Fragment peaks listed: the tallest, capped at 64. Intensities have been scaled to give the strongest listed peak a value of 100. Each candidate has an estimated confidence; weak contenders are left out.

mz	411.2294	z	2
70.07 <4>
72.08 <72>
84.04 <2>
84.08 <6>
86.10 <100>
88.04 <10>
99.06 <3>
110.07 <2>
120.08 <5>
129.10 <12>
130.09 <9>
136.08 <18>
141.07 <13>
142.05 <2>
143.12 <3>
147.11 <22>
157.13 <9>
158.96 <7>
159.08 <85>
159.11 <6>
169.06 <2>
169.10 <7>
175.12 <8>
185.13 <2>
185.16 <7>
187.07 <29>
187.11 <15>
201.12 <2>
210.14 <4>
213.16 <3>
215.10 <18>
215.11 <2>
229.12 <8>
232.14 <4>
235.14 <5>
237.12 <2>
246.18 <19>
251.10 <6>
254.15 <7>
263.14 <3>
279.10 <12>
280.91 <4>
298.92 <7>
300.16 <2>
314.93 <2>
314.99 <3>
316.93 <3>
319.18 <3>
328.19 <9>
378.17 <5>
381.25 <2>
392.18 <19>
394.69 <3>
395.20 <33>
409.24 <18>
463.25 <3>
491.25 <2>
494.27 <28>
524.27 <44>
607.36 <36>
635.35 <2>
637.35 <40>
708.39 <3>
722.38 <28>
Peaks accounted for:
  175.12 y1 +R
  232.14 y2 +G
  395.20 y3 +Y
  494.27 y4 +V
  607.36 y5 +L
  722.38 y6 +D
  215.10 b2 +VD
  328.19 b3 +L
  215.11 y2-17
  378.17 y3-17
  409.24 b4-18
  187.11 a2
  185.16 int(LV-28)
  201.12 int(DL-28)
  213.16 int(LV)
  229.12 int(DL)
  235.14 int(VY-28)
  263.14 int(VY)
  491.25 int(DLVY)
  72.08 immonium V
  86.10 immonium L/I
  88.04 immonium D
  136.08 immonium Y
Best candidate: VDLVYGR
Match confidence: 99%
Alternative assignments: none
Mods: none
Elemental formula: C37H60N10O11
Monoisotopic mass: 820.4443 Da
Explained intensity: 51%
Bonds covered: 6 of 6
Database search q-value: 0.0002
Observed mass: 820.444 Da

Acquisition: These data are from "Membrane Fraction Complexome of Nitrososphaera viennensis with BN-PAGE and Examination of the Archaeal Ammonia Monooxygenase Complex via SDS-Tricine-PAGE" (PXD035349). Taxon: Nitrososphaera viennensis EN76. Recorded for this sample: strain: EN76; material: membrane fraction; medium: freshwater medium with ammonium chloride and pyruvate; setting: continuous bioreactor culture; extract: n-dodecyl-beta-D-maltoside solubilised membrane proteins, gel bands. The peptides come from proteins digested with trypsin. Source instrument: Q Exactive HF. Fragment peaks have been charge-reduced to 1+ wherever their charge could be determined.